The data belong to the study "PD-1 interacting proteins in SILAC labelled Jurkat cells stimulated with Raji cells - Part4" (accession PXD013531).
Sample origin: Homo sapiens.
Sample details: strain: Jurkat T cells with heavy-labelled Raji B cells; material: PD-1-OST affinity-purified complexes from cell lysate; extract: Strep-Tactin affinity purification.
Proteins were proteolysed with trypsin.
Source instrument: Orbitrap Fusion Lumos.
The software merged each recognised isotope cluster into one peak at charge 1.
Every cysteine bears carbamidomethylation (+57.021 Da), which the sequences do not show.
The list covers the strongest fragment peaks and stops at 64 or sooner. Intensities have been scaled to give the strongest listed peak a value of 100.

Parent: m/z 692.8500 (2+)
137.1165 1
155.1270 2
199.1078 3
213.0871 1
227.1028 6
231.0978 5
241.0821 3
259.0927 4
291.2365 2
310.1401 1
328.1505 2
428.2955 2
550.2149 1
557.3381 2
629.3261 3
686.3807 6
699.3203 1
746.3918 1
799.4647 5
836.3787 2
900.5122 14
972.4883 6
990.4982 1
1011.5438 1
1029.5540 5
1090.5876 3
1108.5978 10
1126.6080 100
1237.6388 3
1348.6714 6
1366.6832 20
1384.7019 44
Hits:
1. EEPETIEEHK[Label:13C(6)15N(2)]K[Label:13C(6)15N(2)]	very high, 99%
Modified residues: a heavy SILAC label on K10 and a heavy SILAC label on K11; Explained intensity: 83%; Protein match: Inositol 1,4,5-triphosphate receptor associated 2 (IRAG2, Q12912); Location: 165-175; Taxon: Homo sapiens; Residues the ladder does not order: none
Fragment ions:
137.1165 1 y1-H2O
155.1270 2 y1
199.1078 3 int. EP-CO
213.0871 1 ?
227.1028 6 int. EP
231.0978 5 a2
241.0821 3 b2-H2O
259.0927 4 b2
291.2365 2 y2
310.1401 1 ?
328.1505 2 a3
428.2955 2 y3
550.2149 1 ?
557.3381 2 y4
629.3261 3 ?
686.3807 6 y5
699.3203 1 b6
746.3918 1 ?
799.4647 5 y6
836.3787 2 ?
900.5122 14 y7
972.4883 6 ?
990.4982 1 ?
1011.5438 1 y8-H2O
1029.5540 5 y8
1090.5876 3 ?
1108.5978 10 y9-H2O
1126.6080 100 y9
1237.6388 3 y10-H2O
1348.6714 6 ?
1366.6832 20 ?
1384.7019 44 prec